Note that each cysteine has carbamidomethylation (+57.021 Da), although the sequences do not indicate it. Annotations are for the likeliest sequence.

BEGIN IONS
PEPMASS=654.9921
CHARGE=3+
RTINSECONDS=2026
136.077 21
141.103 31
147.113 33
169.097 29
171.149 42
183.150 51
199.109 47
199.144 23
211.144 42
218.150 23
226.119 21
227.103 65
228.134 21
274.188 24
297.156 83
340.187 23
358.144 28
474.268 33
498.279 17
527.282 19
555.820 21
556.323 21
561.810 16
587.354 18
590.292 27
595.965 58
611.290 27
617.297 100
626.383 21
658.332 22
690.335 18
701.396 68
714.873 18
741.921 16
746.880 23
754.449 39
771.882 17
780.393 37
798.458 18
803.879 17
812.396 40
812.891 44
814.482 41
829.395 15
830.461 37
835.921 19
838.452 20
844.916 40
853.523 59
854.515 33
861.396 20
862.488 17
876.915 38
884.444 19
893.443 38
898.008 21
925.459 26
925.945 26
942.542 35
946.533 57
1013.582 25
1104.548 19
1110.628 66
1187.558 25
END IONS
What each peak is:
y1: 147.113
y10^2: 690.335
y11^2: 746.880
y12^2: 812.396
y13^2: 876.915
y14^3: 617.297
b2: 211.144
b3: 340.187
y9-CH4SO: 1187.558
y10-CH4SO^2: 658.332
y11-CH4SO^2: 714.873
y12-CH4SO^2: 780.393
y12-NH3^2: 803.879
y13-CH4SO^2: 844.916
a2: 183.150
y12^2 iso1: 812.891
Candidate: LPEMLKM[Oxidation]FEDRLCHK
Certainty: fairly high
Mods: oxidation on M7 | Formula: C85H139N23O24S3 | Calculated monoisotopic mass: 1961.9525 Da | Share of listed intensity explained: 28% | Bond coverage: 6 of 14 | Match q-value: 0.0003 | Protein: Glutathione S-transferase class-mu 26 kDa isozyme (P08515) | Precursor neutral mass: 1961.954 Da | Order not shown by the fragments: K6-H14

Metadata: Organism of origin: Homo sapiens. Experimental condition: material: cell lysate GST pull-down; extract: GST affinity purification, tryptic peptides. The peptides come from proteins digested with trypsin. The instrument was Q Exactive, and the fragmentation method was HCD.